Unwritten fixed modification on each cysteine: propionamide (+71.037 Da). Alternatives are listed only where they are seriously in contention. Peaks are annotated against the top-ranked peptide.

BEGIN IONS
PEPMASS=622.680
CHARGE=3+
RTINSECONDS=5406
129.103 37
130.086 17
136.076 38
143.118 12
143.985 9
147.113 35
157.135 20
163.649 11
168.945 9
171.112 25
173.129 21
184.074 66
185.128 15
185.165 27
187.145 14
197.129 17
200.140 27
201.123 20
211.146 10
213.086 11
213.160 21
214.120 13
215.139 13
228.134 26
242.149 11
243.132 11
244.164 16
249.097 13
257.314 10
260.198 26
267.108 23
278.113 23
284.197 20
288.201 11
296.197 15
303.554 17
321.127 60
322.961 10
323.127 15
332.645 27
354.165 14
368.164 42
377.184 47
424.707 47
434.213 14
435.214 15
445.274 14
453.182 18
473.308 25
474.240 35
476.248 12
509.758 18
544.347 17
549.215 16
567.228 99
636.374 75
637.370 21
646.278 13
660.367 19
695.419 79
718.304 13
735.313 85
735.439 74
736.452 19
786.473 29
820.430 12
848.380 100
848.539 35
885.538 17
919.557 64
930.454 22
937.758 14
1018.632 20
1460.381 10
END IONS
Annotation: 147.113: y1+; 260.198: y2+; 473.308: y4+; 636.374: y5+; 735.439: y6+; 848.539: y7+; 919.557: y8+; 1018.632: y9+; 267.108: b2+; 453.182: b3+; 567.228: b4+; 332.645: b5++; 735.313: b6+; 368.164: b6++; 424.707: b7++; 474.240: b8++; 509.758: b9++; 129.103: y1-H2O+; 130.086: y1-NH3+; 249.097: b2-H2O+; 549.215: b4-H2O+; 646.278: b5-H2O+; 718.304: b6-NH3+; 930.454: b8-NH3+; 143.118: int. VA-CO; 157.135: int. AI-CO; 171.112: int. VA; 185.128: int. AI; 185.165: int. IV-CO; 213.160: int. IV; 214.120: int. NV; 278.113: int. YN; 284.197: int. AIV; 377.184: int. VYN; 476.248: int. VYNV; 136.076: imm(Y)
Top hit: EHWNPAIVALVYNVLK, confident, 99%
Mods: none; Formula: C89H136N22O22; Share of listed intensity explained: 58%; Cleavages seen: 13 of 15; Protein: Serine/threonine-protein phosphatase 2A 56 kDa regulatory subunit epsilon isoform (PPP2R5E, A4FV68); Organism: Bos taurus; Order taken from the database: E1-H2, N13-V14
Probably mixed in: NLAAAYDNFVELVANLK [z=3] - 228.134: b2+; 445.274: y4+; 544.347: y5+; 786.473: y7+; 885.538: y8+

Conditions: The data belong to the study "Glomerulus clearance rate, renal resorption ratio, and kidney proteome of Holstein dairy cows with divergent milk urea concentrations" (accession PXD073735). The sample was sourced from Bos taurus. Sample details: strain: German Holstein; material: kidney cortex and medulla; medium: total mixed ration, 15% crude protein. The proteins were cleaved with trypsin. Instrument = Q Exactive HF.